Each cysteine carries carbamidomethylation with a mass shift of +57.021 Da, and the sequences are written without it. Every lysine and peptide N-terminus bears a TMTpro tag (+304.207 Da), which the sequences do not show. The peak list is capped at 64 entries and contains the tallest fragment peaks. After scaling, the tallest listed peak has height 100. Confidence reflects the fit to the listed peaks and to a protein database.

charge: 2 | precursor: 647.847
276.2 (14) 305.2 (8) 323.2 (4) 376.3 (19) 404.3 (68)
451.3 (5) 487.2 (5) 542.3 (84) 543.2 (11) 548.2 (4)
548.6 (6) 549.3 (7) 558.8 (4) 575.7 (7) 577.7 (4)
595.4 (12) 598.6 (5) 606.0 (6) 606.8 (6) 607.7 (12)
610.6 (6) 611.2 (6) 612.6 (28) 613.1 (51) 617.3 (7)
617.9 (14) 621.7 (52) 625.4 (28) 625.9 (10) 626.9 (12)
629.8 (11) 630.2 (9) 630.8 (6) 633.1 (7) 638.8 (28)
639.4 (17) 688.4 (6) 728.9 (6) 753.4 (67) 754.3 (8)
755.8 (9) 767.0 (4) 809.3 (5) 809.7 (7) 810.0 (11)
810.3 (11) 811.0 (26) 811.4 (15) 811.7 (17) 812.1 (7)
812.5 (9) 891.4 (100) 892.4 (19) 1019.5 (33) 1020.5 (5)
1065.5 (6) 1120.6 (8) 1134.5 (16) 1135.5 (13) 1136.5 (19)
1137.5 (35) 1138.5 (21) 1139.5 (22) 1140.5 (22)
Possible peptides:
1. VPHDGYFR (98%)
PTMs: only the fixed ones | Elemental formula: C54[13C]7H88N14[15N]2O15 | Calculated mass: 1293.6791 Da | Matched intensity: 39% | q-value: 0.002 | Protein match: D-alanyl-D-alanine carboxypeptidase (KY5_8119, A0A291QNI0) | Location: 93-100 | Precursor neutral mass: 1293.679 Da
Fragment ions: y2-NH3 (305.2) | a1 (376.3) | b1 (404.3) | y4 (542.3) | y4 13C (543.2) | precursor-H2O++ (638.8) | b4 (753.4) | b4 13C (754.3) | b5 (810.3) | y7 (891.4) | y7 13C (892.4) | b7 (1120.6)

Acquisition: This sample is of Streptomyces formicae origin. Sample conditions: material: whole-cell biomass; medium: SFM agar; time: 5 days growth. enzyme=trypsin. The instrument in this experiment was Orbitrap Eclipse; ions were fragmented by CID. MS2 resolution: low (0.5 m/z tolerance).